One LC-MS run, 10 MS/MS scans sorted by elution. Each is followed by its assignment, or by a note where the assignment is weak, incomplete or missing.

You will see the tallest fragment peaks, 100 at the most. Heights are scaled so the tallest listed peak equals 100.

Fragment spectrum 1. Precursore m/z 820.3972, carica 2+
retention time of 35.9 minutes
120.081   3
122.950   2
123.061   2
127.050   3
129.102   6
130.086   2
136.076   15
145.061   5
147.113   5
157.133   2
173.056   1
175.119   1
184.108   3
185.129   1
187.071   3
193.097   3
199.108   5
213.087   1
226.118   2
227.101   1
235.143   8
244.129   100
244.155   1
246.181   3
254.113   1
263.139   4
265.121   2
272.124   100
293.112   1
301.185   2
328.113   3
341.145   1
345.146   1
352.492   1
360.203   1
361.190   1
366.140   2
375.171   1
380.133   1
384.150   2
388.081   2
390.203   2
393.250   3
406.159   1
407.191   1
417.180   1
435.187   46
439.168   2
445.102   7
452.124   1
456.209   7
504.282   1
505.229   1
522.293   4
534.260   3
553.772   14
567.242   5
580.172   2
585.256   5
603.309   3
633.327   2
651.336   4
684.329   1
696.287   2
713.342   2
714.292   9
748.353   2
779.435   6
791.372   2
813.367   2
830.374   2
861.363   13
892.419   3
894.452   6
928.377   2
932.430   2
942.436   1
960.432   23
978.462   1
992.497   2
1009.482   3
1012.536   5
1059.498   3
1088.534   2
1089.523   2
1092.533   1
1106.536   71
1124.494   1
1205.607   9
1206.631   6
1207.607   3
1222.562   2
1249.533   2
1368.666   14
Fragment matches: 120.081 (immonium F); 129.102 (y1-18); 130.086 (y1-17); 136.076 (immonium Y); 145.061 (a1); 147.113 (y1); 173.056 (b1); 213.087 (internal PD); 235.143 (internal VY-28); 244.129 (a2); 246.181 (y2); 254.113 (b2-18); 263.139 (internal VY); 272.124 (b2); 328.113 (internal PDD); 393.250 (y3); 406.159 (internal EEF); 407.191 (a3); 417.180 (b3-18); 435.187 (b3); 456.209 (internal PDDK); 504.282 (y4-18); 505.229 (internal EEFV); 522.293 (y4); 534.260 (b4); 553.772 (y9(2+)); 585.256 (internal PDDKE); 603.309 (y10(2+)); 633.327 (y5-18); 651.336 (y5); 714.292 (internal PDDKEE); 779.435 (y6); 861.363 (b7); 894.452 (y7); 1009.482 (y8); 1088.534 (y9-18); 1106.536 (y9); 1205.607 (y10); 1368.666 (y11)
Match: [Carbamidomethyl]-DVYVPDDKEEFVK
Assignment confidence: 85%
Could also be: none

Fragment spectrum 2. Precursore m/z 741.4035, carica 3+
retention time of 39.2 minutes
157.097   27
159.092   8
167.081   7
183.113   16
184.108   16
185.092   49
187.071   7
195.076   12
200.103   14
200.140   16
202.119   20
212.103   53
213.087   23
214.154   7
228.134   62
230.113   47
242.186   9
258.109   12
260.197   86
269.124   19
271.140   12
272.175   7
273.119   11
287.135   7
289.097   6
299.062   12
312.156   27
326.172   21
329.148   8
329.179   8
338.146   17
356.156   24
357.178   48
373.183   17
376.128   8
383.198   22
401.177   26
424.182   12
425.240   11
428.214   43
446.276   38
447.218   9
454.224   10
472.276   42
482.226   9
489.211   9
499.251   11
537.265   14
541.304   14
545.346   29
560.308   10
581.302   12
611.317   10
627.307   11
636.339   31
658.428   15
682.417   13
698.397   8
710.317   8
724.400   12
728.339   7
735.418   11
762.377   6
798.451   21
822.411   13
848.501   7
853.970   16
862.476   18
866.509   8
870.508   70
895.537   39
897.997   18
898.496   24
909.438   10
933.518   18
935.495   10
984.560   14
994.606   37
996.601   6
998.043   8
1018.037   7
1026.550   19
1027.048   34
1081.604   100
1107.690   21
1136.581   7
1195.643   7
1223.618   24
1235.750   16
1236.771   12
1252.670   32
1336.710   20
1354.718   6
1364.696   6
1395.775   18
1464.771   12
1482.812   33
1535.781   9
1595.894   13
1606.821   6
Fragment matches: 200.140 (a2); 228.134 (b2); 242.186 (y2-18); 258.109 (internal GEA); 260.197 (y2); 271.140 (internal AAQ); 326.172 (internal LPD); 329.148 (internal GEAA); 329.179 (a3); 357.178 (b3); 376.128 (internal SC[Carbamidomethyl]Q); 428.214 (b4); 472.276 (y4); 489.211 (internal QLSC[Carbamidomethyl]); 499.251 (b5); 545.346 (y10-18(2+)); 627.307 (b6); 682.417 (y6); 698.397 (y12(2+)); 798.451 (y14(2+)); 853.970 (y15-17(2+)); 862.476 (y15(2+)); 895.537 (y8); 897.997 (y16(2+)); 898.496 (y16(2+) M+1); 933.518 (y17(2+)); 994.606 (y9); 998.043 (y18(2+)); 1018.037 (y19-17(2+)); 1026.550 (y19(2+)); 1027.048 (y19(2+) M+1); 1107.690 (y10); 1235.750 (y11); 1395.775 (y12); 1482.812 (y13); 1595.894 (y14)
Match: [Carbamidomethyl]-LGEAAQLSC[Carbamidomethyl]QIVGRPLPDIK
Assignment confidence: 85%
Could also be: none

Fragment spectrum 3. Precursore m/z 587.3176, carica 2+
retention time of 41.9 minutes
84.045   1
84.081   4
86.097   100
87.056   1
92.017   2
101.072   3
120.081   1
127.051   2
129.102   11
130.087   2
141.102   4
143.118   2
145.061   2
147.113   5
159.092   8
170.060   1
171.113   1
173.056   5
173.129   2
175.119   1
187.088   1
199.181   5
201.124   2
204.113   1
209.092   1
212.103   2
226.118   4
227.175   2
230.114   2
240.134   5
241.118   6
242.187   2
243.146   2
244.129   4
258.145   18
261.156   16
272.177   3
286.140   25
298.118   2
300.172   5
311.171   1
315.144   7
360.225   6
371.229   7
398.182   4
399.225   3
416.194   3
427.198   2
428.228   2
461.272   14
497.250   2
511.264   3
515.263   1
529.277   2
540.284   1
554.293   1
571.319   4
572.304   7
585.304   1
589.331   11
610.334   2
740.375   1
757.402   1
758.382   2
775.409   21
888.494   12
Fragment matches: 84.045 (immonium Q-17); 84.081 (immonium K-17); 86.097 (immonium L/I); 87.056 (immonium N); 101.072 (immonium Q); 129.102 (y1-18); 130.087 (y1-17); 143.118 (internal GI-28); 145.061 (a2); 147.113 (y1); 159.092 (immonium W); 171.113 (internal GI); 173.056 (b2); 173.129 (internal TV-28); 199.181 (internal IL-28); 201.124 (internal TV); 212.103 (internal QT-18); 227.175 (internal IL); 230.114 (internal QT); 243.146 (y2-18); 244.129 (y2-17); 258.145 (a3); 261.156 (y2); 272.177 (internal LW-28); 286.140 (b3); 300.172 (internal LW); 315.144 (internal WQ); 360.225 (y3); 371.229 (a4); 398.182 (internal WQT-18); 399.225 (b4); 416.194 (internal WQT); 428.228 (internal LWQ); 461.272 (y4); 515.263 (internal WQTV); 529.277 (internal LWQT); 571.319 (y5-18); 572.304 (y5-17); 585.304 (b5); 589.331 (y5); 757.402 (y6-18); 758.382 (y6-17); 775.409 (y6); 888.494 (y7)
Match: N[Deamidated]GILWQTVNK
Assignment confidence: 99%
Could also be: none

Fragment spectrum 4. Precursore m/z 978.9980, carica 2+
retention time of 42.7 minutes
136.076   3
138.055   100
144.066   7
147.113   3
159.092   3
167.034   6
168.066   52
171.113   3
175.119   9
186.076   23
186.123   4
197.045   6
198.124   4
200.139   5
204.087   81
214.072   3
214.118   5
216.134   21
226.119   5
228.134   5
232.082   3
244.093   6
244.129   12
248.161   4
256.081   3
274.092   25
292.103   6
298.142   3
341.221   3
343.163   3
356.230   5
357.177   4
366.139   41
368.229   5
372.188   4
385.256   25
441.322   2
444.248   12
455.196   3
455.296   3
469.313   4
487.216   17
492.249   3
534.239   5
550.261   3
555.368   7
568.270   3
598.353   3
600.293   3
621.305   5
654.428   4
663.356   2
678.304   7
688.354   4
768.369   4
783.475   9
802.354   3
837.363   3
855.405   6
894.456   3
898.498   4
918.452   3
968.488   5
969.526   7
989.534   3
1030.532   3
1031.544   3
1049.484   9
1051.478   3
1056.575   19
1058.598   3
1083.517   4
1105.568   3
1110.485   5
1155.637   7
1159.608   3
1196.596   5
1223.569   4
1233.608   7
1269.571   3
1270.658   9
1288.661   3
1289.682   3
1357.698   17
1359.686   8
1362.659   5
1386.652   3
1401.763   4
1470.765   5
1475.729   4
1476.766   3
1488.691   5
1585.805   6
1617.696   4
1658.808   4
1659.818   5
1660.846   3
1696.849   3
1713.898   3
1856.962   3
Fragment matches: 175.119 (y1); 216.134 (a2); 226.119 (b2-18); 244.129 (b2); 343.163 (internal VQD); 357.177 (internal QDL); 368.229 (y3-17); 372.188 (b3); 385.256 (y3); 487.216 (b4); 555.368 (y5); 600.293 (b5); 654.428 (y6); 783.475 (y7); 802.354 (b7); 898.498 (y8); 969.526 (y9); 1056.575 (y10); 1155.637 (y11); 1270.658 (y12); 1357.698 (y13); 1470.765 (y14); 1585.805 (y15); 1696.849 (y16-17)
Match: [Carbamidomethyl]-SVQDLSDVSADEVGIPLR
Assignment confidence: 70%
Could also be: none

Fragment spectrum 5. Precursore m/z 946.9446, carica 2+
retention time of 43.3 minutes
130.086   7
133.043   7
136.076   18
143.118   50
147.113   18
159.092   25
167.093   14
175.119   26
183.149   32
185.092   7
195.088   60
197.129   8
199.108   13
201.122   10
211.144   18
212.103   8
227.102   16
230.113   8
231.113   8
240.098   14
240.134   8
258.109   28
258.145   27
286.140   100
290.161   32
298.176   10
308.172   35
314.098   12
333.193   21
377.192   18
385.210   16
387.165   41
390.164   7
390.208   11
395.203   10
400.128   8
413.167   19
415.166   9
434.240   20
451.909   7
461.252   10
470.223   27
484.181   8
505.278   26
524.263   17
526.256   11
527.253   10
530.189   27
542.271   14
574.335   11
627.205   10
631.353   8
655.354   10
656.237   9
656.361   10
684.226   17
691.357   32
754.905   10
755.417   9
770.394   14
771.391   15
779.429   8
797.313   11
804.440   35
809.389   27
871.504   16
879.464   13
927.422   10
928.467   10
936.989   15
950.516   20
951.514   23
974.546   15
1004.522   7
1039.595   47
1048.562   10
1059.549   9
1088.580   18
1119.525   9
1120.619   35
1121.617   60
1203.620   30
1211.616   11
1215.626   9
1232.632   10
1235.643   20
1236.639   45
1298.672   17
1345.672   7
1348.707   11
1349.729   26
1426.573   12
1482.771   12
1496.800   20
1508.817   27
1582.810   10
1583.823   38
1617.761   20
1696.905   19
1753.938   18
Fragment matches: 130.086 (y1-17); 136.076 (immonium Y); 147.113 (y1); 159.092 (immonium W); 258.109 (b3-18); 333.193 (y2); 434.240 (y3); 505.278 (y4); 691.357 (y5); 804.440 (y6); 809.389 (y14(2+)); 974.546 (y8); 1088.580 (y9); 1203.620 (y10); 1617.761 (y14)
Match: SSTPN[Ammonia-loss]GYDNGIIWATWK
Assignment confidence: 70%
Could also be: none

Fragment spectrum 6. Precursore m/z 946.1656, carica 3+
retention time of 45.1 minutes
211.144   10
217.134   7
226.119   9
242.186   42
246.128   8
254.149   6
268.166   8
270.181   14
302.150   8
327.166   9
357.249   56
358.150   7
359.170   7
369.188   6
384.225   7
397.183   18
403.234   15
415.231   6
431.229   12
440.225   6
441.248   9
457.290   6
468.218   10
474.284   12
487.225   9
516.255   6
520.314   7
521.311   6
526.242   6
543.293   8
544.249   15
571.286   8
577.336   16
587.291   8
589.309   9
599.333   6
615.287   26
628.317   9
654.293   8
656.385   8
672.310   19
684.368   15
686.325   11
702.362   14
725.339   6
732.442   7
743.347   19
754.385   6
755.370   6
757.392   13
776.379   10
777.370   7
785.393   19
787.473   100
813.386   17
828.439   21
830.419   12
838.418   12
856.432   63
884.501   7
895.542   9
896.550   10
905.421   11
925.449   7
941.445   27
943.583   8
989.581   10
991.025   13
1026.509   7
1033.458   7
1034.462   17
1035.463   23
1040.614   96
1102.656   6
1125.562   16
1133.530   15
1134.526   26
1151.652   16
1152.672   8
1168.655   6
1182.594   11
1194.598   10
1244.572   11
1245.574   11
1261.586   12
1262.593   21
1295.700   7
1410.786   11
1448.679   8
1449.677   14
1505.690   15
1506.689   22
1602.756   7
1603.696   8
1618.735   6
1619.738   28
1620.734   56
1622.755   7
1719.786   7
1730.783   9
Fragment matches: 226.119 (b3); 242.186 (y2-18); 254.149 (internal VGP); 268.166 (internal PLG); 302.150 (internal GPF); 327.166 (internal P[Oxidation]GVG); 357.249 (y3); 359.170 (internal GPFG); 369.188 (a6); 397.183 (b6); 431.229 (internal PLGY); 440.225 (a7); 468.218 (b7); 520.314 (y4); 521.311 (internal PGVPLG); 571.286 (internal P[Oxidation]GVGPF); 577.336 (y5); 587.291 (a8); 615.287 (b8); 686.325 (b9); 725.339 (b10-18); 743.347 (b10); 787.473 (y7); 828.439 (a11); 838.418 (b11-18); 856.432 (b11); 991.025 (y20(2+)); 1026.509 (b13); 1040.614 (y10); 1125.562 (b14); 1151.652 (y11-17); 1182.594 (b15); 1410.786 (y14)
Match: APGGGGAFAGIP[Oxidation]GVGPFGGQQPGVPLGYPIK
Assignment confidence: 70%
Could also be: none

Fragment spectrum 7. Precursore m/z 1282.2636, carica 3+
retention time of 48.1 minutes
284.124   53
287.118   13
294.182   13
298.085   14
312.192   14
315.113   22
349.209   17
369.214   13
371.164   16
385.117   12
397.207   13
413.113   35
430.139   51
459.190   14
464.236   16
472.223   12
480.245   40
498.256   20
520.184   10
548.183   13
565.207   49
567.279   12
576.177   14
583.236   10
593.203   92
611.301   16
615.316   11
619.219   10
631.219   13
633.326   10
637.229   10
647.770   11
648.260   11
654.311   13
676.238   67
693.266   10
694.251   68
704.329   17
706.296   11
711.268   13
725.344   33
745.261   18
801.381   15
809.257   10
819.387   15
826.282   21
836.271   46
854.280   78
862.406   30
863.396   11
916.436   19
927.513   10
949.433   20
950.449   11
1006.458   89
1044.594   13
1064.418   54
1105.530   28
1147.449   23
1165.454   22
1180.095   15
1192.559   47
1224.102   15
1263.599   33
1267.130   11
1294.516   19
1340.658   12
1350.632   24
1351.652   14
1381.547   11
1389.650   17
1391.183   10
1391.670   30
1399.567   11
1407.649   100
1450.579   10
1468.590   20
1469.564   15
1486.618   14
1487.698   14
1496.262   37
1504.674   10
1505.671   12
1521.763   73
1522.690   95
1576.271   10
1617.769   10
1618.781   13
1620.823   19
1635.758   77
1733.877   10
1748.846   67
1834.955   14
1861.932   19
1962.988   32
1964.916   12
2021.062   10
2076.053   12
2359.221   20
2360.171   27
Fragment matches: 284.124 (internal PAD); 287.118 (a2); 294.182 (internal PIT-18); 312.192 (internal PIT); 315.113 (b2); 349.209 (y3); 397.207 (internal PADI); 430.139 (b3); 464.236 (y4); 472.223 (internal TC[Carbamidomethyl]PI); 498.256 (internal PADIT); 565.207 (a4); 593.203 (b4); 611.301 (y5); 633.326 (internal PITFSS); 637.229 (internal PDYTC[Carbamidomethyl]); 676.238 (b5-18); 694.251 (b5); 704.329 (y14(2+)); 725.344 (y6); 826.282 (a6); 836.271 (b6-18); 854.280 (b6); 862.406 (y7); 949.433 (y8); 1006.458 (y9); 1064.418 (b8); 1105.530 (y10); 1147.449 (b9-18); 1180.095 (y23(2+)); 1192.559 (y11); 1263.599 (y12); 1267.130 (y25(2+)); 1294.516 (b10-18); 1340.658 (y26(2+)); 1350.632 (y13); 1381.547 (b11-18); 1389.650 (y14-18); 1391.183 (y27(2+)); 1399.567 (b11); 1407.649 (y14); 1468.590 (b12-18); 1496.262 (y29(2+)); 1504.674 (y15-18); 1505.671 (y15-18 M+1); 1522.690 (y15); 1576.271 (y30(2+)); 1635.758 (y16); 1748.846 (y17); 1861.932 (y18); 1962.988 (y19); 2076.053 (y20)
Match: [Carbamidomethyl]-C[Carbamidomethyl]PDYTC[Carbamidomethyl]PITFSSPADITILLDGSASVGSHNFDTTK
Assignment confidence: 30%
Could also be: none

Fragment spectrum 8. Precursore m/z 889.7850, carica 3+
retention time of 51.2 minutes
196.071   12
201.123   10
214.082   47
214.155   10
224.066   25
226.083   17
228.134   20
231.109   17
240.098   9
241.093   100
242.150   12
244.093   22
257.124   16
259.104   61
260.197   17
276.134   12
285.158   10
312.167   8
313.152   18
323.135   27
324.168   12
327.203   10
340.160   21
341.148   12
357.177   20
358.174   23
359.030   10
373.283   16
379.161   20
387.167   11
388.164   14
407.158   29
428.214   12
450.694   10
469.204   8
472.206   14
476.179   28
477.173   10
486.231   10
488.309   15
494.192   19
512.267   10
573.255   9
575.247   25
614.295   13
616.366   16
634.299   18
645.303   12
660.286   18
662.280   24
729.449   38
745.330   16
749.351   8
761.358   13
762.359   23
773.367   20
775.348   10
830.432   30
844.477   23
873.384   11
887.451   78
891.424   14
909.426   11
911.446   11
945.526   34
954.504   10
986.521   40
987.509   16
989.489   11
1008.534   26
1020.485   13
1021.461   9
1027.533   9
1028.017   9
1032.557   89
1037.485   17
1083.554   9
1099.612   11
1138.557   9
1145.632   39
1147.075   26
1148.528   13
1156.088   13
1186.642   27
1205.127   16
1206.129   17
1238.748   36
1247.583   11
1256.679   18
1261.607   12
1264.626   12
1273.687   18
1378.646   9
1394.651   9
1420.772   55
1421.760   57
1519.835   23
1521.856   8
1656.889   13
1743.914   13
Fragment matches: 231.109 (a2); 241.093 (b2-18); 259.104 (b2); 260.197 (y2); 324.168 (internal SHV); 340.160 (b3-18); 341.148 (b3-17); 357.177 (internal DLQ); 358.174 (b3); 373.283 (y3); 388.164 (internal YSH); 469.204 (b4-17); 472.206 (internal DLQD); 486.231 (b4); 488.309 (y4); 614.295 (b5); 616.366 (y5); 729.449 (y6); 761.358 (b6); 844.477 (y7); 945.526 (y8); 1027.533 (y17(2+)); 1032.557 (y9); 1145.632 (y10); 1147.075 (y19-17(2+)); 1205.127 (y20(2+)); 1247.583 (b10); 1256.679 (y11-17); 1394.651 (b11); 1420.772 (y12); 1519.835 (y13); 1656.889 (y14); 1743.914 (y15)
Match: [Carbamidomethyl]-NSVQQFYSHVFQISTDLQDLIK
Assignment confidence: 70%
Could also be: none

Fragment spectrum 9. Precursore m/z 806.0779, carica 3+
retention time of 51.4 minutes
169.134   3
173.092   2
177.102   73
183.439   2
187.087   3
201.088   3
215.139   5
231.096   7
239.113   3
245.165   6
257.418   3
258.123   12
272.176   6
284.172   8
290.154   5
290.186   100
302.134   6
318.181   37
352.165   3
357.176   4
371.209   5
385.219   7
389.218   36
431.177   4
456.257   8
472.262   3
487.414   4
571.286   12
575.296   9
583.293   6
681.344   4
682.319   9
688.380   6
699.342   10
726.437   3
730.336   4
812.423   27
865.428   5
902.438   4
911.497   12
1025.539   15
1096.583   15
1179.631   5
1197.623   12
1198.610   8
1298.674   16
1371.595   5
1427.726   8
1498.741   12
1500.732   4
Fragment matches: 173.092 (internal TA); 177.102 (a1); 201.088 (internal EA); 215.139 (internal LT); 231.096 (internal TE); 239.113 (internal TH); 258.123 (internal AW); 284.172 (y2); 290.186 (a2); 302.134 (internal TEA); 318.181 (b2); 357.176 (internal LQD); 371.209 (b3-18); 385.219 (y3); 389.218 (b3); 431.177 (internal TEAE); 456.257 (y4); 571.286 (y5); 575.296 (b4); 682.319 (y6-17); 688.380 (b5); 699.342 (y6); 812.423 (y7); 911.497 (y8); 1025.539 (y9); 1096.583 (y10); 1197.623 (y11); 1298.674 (y12); 1427.726 (y13); 1498.741 (y14)
Match: [Carbamidomethyl]-FLAWLTEAETTANVLQDATHK
Assignment confidence: 75%
Could also be: none

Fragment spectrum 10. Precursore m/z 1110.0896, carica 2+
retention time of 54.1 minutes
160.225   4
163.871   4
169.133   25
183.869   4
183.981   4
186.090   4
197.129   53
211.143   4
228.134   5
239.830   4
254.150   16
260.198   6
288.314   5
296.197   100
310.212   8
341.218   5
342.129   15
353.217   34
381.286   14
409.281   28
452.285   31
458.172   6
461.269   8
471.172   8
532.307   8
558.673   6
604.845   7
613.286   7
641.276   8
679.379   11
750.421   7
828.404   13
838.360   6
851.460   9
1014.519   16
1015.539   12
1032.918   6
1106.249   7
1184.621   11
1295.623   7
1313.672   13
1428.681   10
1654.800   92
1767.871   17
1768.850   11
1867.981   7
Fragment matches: 169.133 (internal PV-28); 197.129 (internal PV); 211.143 (internal LP); 228.134 (internal NI); 254.150 (b2); 260.198 (y2); 296.197 (internal PVV); 310.212 (internal VLP); 342.129 (internal PED); 353.217 (b3); 409.281 (internal PVVL); 452.285 (b4); 461.269 (y4); 471.172 (internal PEDE); 532.307 (y5); 641.276 (internal PEDEGI); 679.379 (y6); 750.421 (y7); 851.460 (y8); 1014.519 (y9); 1184.621 (y11); 1313.672 (y12); 1428.681 (y13); 1654.800 (y15); 1767.871 (y16)
Match: [Carbamyl]-IPVVLPEDEGIYTAFASNIK
Assignment confidence: 80%
Could also be: none

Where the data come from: Biological source: Sus scrofa domesticus. Sample conditions: material: decellularized heart extracellular matrix hydrogel. Proteins were proteolysed with trypsin. Mass spectrometer Q Exactive HF, fragmentation HCD.